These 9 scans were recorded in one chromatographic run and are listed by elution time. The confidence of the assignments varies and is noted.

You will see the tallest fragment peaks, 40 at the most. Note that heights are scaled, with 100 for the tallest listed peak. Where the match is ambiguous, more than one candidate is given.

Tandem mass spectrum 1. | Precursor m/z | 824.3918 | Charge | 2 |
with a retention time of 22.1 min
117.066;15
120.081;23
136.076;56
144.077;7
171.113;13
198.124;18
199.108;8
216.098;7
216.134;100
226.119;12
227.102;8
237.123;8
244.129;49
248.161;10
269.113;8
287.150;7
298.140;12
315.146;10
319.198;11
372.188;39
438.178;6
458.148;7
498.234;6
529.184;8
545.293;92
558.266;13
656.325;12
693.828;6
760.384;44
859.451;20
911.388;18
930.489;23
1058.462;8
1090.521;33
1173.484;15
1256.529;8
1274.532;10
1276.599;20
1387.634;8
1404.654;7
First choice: [+57.0215]-SVQWC[+57.0215]AVSQPEATK
Reliability: 0.75
Also possible: none
Fragment ions: a1 = 117.066, int. AV = 171.113, int. PE-CO = 199.108, int. SQ = 216.098, a2 = 216.134, b2-H2O = 226.119, int. PE = 227.102, b2 = 244.129, y2 = 248.161, int. QW-CO = 287.150, int. PEA = 298.140, int. QW = 315.146, y3 = 319.198, b3 = 372.188, y5 = 545.293, b4 = 558.266, y6-NH3 = 656.325, y12-H2O++ = 693.828, y7 = 760.384, y8 = 859.451, y9 = 930.489, y10 = 1090.521, y11 = 1276.599, y12-NH3 = 1387.634, y12 = 1404.654

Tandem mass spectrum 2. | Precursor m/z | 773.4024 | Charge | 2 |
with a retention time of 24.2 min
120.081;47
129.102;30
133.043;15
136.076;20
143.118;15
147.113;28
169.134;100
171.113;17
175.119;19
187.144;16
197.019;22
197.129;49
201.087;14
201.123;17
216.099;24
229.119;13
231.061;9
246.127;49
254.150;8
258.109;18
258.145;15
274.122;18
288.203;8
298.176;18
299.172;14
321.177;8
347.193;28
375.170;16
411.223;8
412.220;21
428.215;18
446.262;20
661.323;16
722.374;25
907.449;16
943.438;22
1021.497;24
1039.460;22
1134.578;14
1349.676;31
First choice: PVTNLNNAFEVAEK
Reliability: 0.99
Also possible: none
Chemical formula: C68H108N18O23; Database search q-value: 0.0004; Specificity: one end was not made by the enzyme
Fragment ions: immonium F = 120.081, y1-H2O = 129.102, int. VA-CO = 143.118, y1 = 147.113, a2 = 169.134, int. VA = 171.113, b2 = 197.129, int. AE = 201.087, int. VT = 201.123, int. TN = 216.099, int. EV = 229.119, y2-H2O = 258.145, b3 = 298.176, y3 = 347.193, b4 = 412.220, y4 = 446.262, y6 = 722.374, y8 = 907.449, y9 = 1021.497, y10 = 1134.578, y12 = 1349.676

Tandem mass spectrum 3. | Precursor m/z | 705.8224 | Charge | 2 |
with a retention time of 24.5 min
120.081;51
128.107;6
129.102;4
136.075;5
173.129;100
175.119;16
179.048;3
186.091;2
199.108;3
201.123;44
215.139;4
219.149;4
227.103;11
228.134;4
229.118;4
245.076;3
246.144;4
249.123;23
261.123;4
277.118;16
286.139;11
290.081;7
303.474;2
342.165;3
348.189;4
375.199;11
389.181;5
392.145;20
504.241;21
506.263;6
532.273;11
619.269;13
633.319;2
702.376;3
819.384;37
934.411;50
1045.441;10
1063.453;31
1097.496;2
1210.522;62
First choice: TVFEDLSDEAER
Reliability: 0.99
Also possible: none
Chemical formula: C59H91N15O25; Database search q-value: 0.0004; Specificity: one end was not made by the enzyme
Fragment ions: immonium F = 120.081, a2 = 173.129, y1 = 175.119, b2 = 201.123, int. DL = 229.118, int. ED = 245.076, int. FE-CO = 249.123, int. FE = 277.118, b3 = 348.189, y3 = 375.199, int. FED = 392.145, y4 = 504.241, y5 = 619.269, y7 = 819.384, y8 = 934.411, y9-H2O = 1045.441, y9 = 1063.453, y10 = 1210.522

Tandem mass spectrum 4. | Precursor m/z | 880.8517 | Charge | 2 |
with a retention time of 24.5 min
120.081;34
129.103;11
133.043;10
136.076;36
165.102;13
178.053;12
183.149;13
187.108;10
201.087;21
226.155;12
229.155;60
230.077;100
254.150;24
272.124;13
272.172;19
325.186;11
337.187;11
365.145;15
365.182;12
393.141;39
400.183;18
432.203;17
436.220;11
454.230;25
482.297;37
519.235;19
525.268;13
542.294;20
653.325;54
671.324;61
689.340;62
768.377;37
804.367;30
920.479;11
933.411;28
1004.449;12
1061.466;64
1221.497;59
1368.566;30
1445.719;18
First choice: DNYFC[+57.0215]GAEDGLSC[+57.0215]PR
Reliability: 0.99
Also possible: none
Chemical formula: C72H105N21O27S2; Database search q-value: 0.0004; Specificity: one end was not made by the enzyme
Fragment ions: immonium F = 120.081, immonium C(cam) = 133.043, immonium Y = 136.076, int. AE = 201.087, b2 = 230.077, y2 = 272.172, a3 = 365.145, b3 = 393.141, y3 = 432.203, y4 = 519.235, y6-H2O = 671.324, y6 = 689.340, y7 = 804.367, y8 = 933.411, y9 = 1004.449, y10 = 1061.466, y11 = 1221.497, y12 = 1368.566

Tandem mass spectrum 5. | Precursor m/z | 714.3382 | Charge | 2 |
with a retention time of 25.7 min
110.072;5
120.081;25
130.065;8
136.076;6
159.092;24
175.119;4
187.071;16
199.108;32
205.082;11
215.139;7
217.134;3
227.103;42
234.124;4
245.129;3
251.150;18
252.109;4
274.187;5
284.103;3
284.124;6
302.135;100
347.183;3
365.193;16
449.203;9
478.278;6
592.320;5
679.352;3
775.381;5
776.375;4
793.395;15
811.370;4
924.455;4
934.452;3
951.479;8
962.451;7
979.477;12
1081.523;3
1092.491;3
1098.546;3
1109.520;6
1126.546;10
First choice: LHNLNSNWFPEG
Reliability: 0.99
Also possible: none
Chemical formula: C65H90N18O19; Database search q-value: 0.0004; Specificity: one end was not made by the enzyme
Fragment ions: immonium H = 110.072, immonium F = 120.081, immonium W = 159.092, y2-H2O = 187.071, int. PE-CO = 199.108, y2 = 205.082, int. FP-CO = 217.134, int. PE = 227.103, int. FP = 245.129, b2 = 251.150, int. HN = 252.109, y3-H2O = 284.124, y3 = 302.135, b3-H2O = 347.183, b3 = 365.193, y4 = 449.203, b4 = 478.278, b5 = 592.320, b6 = 679.352, b7-H2O = 775.381, b7-NH3 = 776.375, b7 = 793.395, a8 = 951.479, b8-NH3 = 962.451, b8 = 979.477, a9 = 1098.546, b9-NH3 = 1109.520, b9 = 1126.546

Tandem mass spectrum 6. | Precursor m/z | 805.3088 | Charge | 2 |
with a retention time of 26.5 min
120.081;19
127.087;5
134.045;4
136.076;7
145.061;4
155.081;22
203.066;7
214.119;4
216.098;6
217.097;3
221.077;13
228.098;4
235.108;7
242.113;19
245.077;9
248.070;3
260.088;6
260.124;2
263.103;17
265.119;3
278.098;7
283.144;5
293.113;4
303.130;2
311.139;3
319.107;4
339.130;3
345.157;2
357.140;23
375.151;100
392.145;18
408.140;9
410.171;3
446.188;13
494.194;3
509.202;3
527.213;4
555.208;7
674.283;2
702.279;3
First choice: FDEYFSQSC[+57.0215]APGSD
Reliability: 0.99
Also possible: none
Chemical formula: C69H92N16O27S; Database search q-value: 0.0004; Specificity: one end was not made by the enzyme
Fragment ions: immonium F = 120.081, int. PG-CO = 127.087, y1 = 134.045, immonium Y = 136.076, int. GS = 145.061, int. PG = 155.081, y2-H2O = 203.066, int. SQ = 216.098, y2 = 221.077, a2 = 235.108, int. PGS = 242.113, int. DE = 245.077, int. SC[+57.0215] = 248.070, y3-H2O = 260.088, b2 = 263.103, int. EY-CO = 265.119, y3 = 278.098, int. YF-CO = 283.144, int. EY = 293.113, int. SQS = 303.130, int. YF = 311.139, int. SC[+57.0215]A = 319.107, y4-H2O = 357.140, y4 = 375.151, b3 = 392.145, int. DEY = 408.140, y5 = 446.188, a4 = 527.213, b4 = 555.208, a5 = 674.283, b5 = 702.279

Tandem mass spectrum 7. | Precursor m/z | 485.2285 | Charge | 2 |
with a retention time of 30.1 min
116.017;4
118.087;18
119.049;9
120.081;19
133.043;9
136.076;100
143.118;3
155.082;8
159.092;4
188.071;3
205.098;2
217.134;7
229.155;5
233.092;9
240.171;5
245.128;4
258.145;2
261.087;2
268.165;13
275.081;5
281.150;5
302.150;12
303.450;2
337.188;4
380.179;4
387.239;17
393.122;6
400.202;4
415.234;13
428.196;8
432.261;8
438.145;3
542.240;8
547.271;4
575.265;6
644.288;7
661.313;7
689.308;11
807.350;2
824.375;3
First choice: FPGLC[+57.0215]NYV
Reliability: 0.99
Also possible: none
Chemical formula: C45H64N10O12S; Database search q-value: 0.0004; Specificity: one end was not made by the enzyme
Fragment ions: y1 = 118.087, immonium F = 120.081, immonium C(cam) = 133.043, immonium Y = 136.076, int. PG = 155.082, a2 = 217.134, b2 = 245.128, int. PGL = 268.165, int. C[+57.0215]N = 275.081, y2 = 281.150, b3 = 302.150, a4 = 387.239, b4 = 415.234, int. PGLC[+57.0215] = 428.196, int. C[+57.0215]NY = 438.145, int. PGLC[+57.0215]N = 542.240, a5 = 547.271, b5 = 575.265, a6 = 661.313, b6 = 689.308

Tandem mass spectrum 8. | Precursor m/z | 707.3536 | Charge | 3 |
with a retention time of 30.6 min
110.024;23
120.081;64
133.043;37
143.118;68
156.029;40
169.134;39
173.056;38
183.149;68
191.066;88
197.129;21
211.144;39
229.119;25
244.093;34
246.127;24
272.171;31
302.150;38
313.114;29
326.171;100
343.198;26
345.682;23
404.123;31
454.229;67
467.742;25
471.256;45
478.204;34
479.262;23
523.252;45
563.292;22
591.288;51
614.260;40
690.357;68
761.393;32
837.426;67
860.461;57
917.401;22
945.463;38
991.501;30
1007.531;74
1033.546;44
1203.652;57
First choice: GLPENHIVFPVPIDQC[+57.0215]IDG
Reliability: 0.90
Also possible: none
Chemical formula: C95H146N24O29S; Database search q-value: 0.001; Specificity: one end was not made by the enzyme
Fragment ions: immonium F = 120.081, immonium C(cam) = 133.043, a2 = 143.118, y2-H2O = 173.056, y2 = 191.066, int. PID = 326.171, int. DQC[+57.0215] = 404.123, int. LPEN = 454.229, int. PENH = 478.204, int. PENHI = 591.288, int. PIDQC[+57.0215] = 614.260, int. PENHIV = 690.357, b7 = 761.393, b8 = 860.461, y8 = 917.401, b9 = 1007.531, b11 = 1203.652

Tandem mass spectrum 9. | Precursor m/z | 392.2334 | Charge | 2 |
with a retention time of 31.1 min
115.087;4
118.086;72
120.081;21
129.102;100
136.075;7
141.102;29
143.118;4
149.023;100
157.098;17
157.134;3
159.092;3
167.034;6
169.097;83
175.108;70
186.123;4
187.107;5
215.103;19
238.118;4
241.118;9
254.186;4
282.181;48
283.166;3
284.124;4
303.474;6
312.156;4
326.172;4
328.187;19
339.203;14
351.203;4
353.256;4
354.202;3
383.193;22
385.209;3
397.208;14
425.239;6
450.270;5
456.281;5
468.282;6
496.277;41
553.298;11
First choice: VDIPALGV
Reliability: 0.99
Also possible: none
Chemical formula: C36H62N8O11; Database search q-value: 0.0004; Specificity: one end was not made by the enzyme
Fragment ions: y1 = 118.086, y2-H2O = 157.098, y2 = 175.108, a2 = 187.107, b2 = 215.103, int. IPA = 282.181, int. DIP = 326.172, b3 = 328.187, int. PALG = 339.203, int. DIPA = 397.208, b4 = 425.239, y5 = 456.281, a5 = 468.282, b5 = 496.277

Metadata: Origin (species): Homo sapiens. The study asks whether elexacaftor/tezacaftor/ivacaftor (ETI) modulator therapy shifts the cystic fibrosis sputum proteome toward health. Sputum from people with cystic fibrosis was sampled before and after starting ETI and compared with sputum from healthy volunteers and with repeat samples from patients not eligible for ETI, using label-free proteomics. Sample conditions: material: sputum. The enzyme used for digestion was trypsin. MS used: Q Exactive HF.